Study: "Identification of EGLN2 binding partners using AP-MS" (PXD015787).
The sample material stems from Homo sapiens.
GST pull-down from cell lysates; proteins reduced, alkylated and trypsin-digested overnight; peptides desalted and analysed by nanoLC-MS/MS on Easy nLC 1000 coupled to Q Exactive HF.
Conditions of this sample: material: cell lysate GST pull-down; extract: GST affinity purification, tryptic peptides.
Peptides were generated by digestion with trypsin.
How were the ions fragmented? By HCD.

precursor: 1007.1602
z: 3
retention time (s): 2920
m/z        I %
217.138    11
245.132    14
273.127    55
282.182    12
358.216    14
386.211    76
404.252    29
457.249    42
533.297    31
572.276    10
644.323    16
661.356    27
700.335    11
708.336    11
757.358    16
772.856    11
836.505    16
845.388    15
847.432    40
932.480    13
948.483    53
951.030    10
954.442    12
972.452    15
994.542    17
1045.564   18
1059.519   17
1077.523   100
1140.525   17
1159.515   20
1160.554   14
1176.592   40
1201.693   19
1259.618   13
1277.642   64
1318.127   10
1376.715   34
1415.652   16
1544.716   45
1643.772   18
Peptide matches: {"(+27.99)-MLLADQGQSWKEEVVTVETWQEGSLK": "90%"}
Intensity explained: 83%
Backbone bonds with an ion: 18 of 25
From protein: Glutathione S-transferase P (GSTP1, P09211)
Observed mass: 3018.459 Da
Fragment annotation:
y9 1077.523
b3 386.211
y11 1277.642
b2 273.127
y8 948.483
b13 1544.716
b4 457.249
y10 1176.592
y7 847.432
y12 1376.715
y5 533.297
y4 404.252
y6 661.356
b14 1643.772
b10-H2O 1140.525
y9-H2O 1059.519
b7 757.358
y6-NH3 644.323
b12 1415.652
b9 972.452
a3 358.216
a2 245.132
y11-H2O 1259.618
b9-H2O 954.442
b12^2 708.336
b6 700.335
b13^2 772.856
b5 572.276